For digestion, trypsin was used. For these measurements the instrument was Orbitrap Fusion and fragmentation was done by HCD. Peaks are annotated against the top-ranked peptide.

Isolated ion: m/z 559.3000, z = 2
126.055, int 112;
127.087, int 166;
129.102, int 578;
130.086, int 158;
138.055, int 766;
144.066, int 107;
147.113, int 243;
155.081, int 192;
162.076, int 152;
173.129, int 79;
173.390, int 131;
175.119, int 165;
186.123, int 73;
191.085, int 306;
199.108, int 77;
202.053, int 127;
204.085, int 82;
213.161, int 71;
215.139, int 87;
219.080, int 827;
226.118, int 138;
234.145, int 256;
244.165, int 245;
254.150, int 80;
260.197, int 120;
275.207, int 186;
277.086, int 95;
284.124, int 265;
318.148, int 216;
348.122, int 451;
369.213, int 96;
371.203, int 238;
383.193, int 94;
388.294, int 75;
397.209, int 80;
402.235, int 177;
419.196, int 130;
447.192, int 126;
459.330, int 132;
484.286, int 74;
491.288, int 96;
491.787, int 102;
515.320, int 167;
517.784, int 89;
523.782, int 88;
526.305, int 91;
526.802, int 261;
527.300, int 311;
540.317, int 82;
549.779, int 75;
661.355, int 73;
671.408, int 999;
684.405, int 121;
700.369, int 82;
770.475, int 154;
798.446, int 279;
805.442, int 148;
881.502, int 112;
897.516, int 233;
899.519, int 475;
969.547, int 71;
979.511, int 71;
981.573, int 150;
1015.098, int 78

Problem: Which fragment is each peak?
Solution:
147.113	y1 +K
275.207	y2 +K
388.294	y3 +I
459.330	y4 +A
671.408	y6 +PD
770.475	y7 +V
899.519	y8 +E
523.782	y9++ +M(+15.99)
219.080	b2 +AM(+15.99)
348.122	b3 +E
447.192	b4 +V
129.102	y1-H2O
130.086	y1-NH3
881.502	y8-H2O
155.081	b2-CH4SO
284.124	b3-CH4SO
383.193	b4-CH4SO
191.085	a2
419.196	a4
527.300	parent-CH4SO++
397.209	internal PDAI

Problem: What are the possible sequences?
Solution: AM(+15.99)EVPDAIKK [0.99]

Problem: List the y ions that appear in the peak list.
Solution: y1, y2, y3, y4, y6, y7, y8 and y9.

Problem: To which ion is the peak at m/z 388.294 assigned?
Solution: The peak at m/z 388.294 is the ion y3, which here means the last 3 residues (IKK), charge 1+.

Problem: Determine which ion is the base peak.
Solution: The peak at m/z 671.408 is assigned to y6, which represents the last 6 residues (PDAIKK), charge 1+.

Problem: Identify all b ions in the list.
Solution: b2, b3 and b4.